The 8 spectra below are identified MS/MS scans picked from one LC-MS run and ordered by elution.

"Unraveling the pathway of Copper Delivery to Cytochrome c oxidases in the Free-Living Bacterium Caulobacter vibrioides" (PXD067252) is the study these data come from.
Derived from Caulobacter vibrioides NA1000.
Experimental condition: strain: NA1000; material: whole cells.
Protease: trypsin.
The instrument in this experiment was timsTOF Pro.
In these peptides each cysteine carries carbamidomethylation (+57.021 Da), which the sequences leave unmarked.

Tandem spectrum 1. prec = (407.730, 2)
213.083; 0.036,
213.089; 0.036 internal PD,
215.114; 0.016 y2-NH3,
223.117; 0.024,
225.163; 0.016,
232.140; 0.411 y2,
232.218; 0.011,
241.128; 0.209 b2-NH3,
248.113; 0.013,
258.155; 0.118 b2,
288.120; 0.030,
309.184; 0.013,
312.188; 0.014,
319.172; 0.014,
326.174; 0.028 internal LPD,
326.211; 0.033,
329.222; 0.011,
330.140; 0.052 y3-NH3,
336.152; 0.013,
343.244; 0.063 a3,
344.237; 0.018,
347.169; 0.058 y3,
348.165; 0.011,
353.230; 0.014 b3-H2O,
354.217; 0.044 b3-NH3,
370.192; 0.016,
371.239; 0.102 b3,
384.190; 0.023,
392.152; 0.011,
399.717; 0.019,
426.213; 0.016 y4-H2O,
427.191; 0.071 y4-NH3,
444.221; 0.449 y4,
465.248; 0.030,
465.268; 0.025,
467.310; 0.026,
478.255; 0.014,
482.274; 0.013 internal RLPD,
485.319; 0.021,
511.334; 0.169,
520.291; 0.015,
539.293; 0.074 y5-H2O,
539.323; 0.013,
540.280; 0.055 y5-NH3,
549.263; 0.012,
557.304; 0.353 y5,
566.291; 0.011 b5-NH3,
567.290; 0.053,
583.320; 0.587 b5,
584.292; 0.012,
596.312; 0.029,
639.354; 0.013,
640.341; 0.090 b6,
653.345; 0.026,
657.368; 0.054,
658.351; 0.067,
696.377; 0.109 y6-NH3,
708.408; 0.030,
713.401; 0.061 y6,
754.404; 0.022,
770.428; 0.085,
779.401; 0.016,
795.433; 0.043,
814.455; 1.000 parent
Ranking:
* TRLPDGR (99%)
Cleavages seen: 6 of 6 | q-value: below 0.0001 | Protein's organism: Caulobacter vibrioides | Order taken from the database: none

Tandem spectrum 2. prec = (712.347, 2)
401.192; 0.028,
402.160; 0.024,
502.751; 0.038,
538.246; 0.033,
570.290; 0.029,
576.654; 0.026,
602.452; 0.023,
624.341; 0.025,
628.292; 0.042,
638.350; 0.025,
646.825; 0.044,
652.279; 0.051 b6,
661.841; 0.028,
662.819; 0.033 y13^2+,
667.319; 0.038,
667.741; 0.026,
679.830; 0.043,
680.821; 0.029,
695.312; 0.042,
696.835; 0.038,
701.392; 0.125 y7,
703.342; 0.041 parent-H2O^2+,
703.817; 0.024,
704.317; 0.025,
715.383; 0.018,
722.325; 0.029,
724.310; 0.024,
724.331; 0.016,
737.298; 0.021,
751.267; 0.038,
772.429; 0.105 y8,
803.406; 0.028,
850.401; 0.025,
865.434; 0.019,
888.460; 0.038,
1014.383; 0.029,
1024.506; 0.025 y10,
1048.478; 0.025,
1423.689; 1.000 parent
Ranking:
* VANDHDAPVTSAAR (90%)
Cleavages seen: 4 of 13 | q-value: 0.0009 | Protein's organism: Caulobacter vibrioides | Order taken from the database: A2-D4, H5-D6, P8-R14

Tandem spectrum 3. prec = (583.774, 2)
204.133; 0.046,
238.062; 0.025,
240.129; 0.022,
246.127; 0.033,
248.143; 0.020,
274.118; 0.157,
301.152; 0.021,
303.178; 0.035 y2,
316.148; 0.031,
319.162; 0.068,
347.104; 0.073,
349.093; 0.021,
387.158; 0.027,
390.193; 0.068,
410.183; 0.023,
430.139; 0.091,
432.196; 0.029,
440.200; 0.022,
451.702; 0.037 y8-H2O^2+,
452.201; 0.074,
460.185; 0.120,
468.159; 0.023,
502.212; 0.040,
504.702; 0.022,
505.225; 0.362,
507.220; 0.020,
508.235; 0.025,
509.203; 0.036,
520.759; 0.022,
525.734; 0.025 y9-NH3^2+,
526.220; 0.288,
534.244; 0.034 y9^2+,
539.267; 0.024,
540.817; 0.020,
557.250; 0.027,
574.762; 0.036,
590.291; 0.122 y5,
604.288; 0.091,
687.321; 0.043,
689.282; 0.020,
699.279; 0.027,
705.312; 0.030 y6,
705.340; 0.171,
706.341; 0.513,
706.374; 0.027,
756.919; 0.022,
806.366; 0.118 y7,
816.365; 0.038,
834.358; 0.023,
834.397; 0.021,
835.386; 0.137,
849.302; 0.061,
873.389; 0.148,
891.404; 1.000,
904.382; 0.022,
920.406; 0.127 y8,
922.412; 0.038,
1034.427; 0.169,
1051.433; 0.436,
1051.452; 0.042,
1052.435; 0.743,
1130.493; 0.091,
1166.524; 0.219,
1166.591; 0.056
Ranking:
* VFNTDGTEQR (90%)
Cleavages seen: 6 of 9 | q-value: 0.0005 | Protein's organism: Caulobacter vibrioides | Order taken from the database: G6-E8, Q9-R10

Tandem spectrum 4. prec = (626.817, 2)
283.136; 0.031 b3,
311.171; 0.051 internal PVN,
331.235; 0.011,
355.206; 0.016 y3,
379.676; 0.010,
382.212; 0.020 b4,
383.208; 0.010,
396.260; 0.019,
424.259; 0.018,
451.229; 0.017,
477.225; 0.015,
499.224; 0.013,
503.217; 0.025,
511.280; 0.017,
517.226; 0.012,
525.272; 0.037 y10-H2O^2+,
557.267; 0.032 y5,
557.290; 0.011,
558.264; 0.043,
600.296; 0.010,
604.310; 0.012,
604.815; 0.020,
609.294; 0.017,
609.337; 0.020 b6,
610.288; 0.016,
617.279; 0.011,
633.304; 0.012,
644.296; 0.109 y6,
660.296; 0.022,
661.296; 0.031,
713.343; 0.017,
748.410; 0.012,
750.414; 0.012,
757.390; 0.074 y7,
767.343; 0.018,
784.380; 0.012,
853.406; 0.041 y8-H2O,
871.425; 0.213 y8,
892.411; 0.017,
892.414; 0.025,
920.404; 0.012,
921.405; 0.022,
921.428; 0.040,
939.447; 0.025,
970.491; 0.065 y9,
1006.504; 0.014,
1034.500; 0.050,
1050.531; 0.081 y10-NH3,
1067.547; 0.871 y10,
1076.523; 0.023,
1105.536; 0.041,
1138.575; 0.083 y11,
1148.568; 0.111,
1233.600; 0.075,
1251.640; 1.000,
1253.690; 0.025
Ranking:
* NAPVNLSSDAHK (99%)
Cleavages seen: 8 of 11 | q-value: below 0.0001 | Protein's organism: Caulobacter vibrioides | Order taken from the database: S8-D9, A10-K12

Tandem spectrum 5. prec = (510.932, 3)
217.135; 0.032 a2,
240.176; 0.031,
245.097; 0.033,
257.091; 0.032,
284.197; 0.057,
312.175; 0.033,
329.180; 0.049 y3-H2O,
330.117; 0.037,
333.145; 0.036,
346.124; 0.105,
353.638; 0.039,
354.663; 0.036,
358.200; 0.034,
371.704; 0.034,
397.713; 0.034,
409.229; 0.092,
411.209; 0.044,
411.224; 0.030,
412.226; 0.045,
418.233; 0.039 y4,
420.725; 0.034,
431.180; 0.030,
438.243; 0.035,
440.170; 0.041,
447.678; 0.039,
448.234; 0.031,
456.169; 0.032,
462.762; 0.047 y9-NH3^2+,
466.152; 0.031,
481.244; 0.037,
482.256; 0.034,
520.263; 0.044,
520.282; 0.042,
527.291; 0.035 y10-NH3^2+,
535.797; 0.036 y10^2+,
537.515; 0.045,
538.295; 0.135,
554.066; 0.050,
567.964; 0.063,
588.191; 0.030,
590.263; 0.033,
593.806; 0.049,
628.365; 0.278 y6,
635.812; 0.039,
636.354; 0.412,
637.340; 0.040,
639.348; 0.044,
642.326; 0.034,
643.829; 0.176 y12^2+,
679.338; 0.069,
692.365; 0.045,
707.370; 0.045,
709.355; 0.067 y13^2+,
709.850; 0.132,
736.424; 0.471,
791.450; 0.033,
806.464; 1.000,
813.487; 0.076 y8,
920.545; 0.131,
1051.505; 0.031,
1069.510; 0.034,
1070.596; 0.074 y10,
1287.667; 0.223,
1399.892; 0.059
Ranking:
* LMTDEQGKPLAEAK (90%)
Cleavages seen: 6 of 13 | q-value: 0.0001 | Protein's organism: Caulobacter vibrioides | Order taken from the database: T3-D4, E5-Q6, G7-K8, P9-L10, A11-K14

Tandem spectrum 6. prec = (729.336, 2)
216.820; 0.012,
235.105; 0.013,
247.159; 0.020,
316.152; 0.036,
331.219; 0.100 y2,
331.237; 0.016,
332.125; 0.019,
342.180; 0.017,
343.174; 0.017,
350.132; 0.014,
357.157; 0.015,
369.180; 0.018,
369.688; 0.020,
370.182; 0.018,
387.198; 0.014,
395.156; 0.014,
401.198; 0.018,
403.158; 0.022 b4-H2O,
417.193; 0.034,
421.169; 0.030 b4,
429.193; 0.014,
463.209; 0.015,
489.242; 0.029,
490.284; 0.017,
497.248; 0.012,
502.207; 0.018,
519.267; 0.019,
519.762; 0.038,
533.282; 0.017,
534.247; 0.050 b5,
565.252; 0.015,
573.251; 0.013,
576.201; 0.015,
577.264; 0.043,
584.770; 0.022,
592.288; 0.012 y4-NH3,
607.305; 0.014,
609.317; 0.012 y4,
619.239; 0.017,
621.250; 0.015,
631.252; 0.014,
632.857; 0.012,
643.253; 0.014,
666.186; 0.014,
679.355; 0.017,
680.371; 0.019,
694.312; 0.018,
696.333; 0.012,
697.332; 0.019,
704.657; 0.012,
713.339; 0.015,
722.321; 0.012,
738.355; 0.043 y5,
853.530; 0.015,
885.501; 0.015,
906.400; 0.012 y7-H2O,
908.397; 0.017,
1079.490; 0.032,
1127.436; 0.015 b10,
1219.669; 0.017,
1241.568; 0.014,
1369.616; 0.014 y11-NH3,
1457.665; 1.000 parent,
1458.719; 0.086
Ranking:
* AFSDLADEYDRR (90%)
Cleavages seen: 5 of 11 | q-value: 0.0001 | Protein's organism: Caulobacter vibrioides | Order taken from the database: A1-D4, A6-D7, Y9-D10

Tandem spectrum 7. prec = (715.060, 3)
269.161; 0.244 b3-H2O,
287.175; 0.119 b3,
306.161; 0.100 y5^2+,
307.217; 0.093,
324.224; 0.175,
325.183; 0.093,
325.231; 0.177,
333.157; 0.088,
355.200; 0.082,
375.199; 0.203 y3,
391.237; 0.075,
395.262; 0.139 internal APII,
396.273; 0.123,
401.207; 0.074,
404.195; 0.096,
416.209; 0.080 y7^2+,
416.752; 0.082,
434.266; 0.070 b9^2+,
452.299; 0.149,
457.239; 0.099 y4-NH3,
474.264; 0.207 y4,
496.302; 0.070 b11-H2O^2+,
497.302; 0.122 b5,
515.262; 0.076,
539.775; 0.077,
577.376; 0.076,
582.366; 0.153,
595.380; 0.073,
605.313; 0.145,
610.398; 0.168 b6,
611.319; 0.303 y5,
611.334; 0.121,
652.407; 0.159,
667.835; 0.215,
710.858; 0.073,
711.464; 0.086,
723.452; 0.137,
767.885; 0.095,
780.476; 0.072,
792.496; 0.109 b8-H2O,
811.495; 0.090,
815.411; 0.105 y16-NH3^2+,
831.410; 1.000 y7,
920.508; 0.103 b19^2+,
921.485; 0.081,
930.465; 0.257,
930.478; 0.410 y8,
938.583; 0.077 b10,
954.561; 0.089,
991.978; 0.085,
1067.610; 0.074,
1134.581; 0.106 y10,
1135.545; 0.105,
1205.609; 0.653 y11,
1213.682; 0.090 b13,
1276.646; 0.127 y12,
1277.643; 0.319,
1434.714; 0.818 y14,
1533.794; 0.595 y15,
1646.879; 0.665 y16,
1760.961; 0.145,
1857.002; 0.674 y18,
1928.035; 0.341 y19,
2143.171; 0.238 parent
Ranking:
* SKAPIIVTGAAGFVGYHVAER (99%)
Cleavages seen: 14 of 20 | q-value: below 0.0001 | Protein's organism: Caulobacter vibrioides | Order taken from the database: S1-K2, P4-I5, T8-G9, G12-F13, G15-Y16, E20-R21

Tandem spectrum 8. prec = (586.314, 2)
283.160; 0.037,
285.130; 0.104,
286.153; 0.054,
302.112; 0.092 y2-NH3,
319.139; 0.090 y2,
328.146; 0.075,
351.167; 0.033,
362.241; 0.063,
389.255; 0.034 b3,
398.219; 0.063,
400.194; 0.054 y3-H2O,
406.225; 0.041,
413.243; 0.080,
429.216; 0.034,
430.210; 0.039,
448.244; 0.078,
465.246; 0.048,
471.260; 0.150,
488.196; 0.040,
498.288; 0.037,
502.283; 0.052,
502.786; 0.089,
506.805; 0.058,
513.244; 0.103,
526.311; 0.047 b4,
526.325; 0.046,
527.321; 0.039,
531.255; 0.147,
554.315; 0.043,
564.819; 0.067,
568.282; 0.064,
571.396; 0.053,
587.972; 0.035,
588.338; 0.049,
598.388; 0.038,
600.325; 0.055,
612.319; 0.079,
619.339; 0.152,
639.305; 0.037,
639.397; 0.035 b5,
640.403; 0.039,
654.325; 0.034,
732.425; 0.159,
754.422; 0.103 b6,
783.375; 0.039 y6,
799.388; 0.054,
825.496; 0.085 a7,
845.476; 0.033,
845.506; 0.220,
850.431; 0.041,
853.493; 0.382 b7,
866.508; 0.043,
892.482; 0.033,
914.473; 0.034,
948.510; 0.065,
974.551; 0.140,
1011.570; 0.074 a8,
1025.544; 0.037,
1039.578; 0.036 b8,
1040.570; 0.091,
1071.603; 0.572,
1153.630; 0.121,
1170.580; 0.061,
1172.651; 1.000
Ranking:
* KLFHLDVWN (90%)
Cleavages seen: 6 of 8 | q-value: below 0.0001 | Protein's organism: Caulobacter vibrioides | Order taken from the database: K1-F3